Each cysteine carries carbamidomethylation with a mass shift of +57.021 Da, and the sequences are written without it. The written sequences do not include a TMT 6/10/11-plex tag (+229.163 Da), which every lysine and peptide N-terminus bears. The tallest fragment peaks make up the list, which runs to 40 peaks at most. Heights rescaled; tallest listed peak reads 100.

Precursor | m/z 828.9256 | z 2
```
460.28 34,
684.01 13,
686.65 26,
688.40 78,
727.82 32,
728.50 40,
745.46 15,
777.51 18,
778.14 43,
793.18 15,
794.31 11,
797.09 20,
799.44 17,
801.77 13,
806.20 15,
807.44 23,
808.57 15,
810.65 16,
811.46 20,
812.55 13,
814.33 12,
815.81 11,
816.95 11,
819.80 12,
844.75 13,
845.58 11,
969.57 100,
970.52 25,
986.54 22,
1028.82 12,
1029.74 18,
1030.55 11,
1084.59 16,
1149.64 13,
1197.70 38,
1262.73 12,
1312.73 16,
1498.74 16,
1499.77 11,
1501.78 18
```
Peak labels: 460.28: b2, 688.40: b4, 745.46: b5, 799.44: y6, 819.80: p-18(2+), 969.57: y8, 970.52: y8 iso1, 986.54: b7, 1084.59: y9, 1149.64: b8, 1197.70: y10, 1262.73: b9, 1312.73: y11
Interpretation: DDIDGIQYLYGR - near certain
PTMs: only the fixed ones
Chemical formula: C71[13C]4H114N17[15N]O24
Theoretical neutral mass: 1655.8358 Da
Precursor mass error: +0.5 ppm
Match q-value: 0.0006
Protein: Matrix metalloproteinase-9 (Mmp9, P41245)
Residues: 434-445

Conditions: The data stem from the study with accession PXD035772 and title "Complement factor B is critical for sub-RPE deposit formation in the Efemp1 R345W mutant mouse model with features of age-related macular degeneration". The biological source of the sample is Mus musculus. For digestion, trypsin was used. Tandem mass spectra were obtained on Orbitrap Fusion Lumos by means of CID fragmentation. MS2 resolution: low (0.5 m/z tolerance).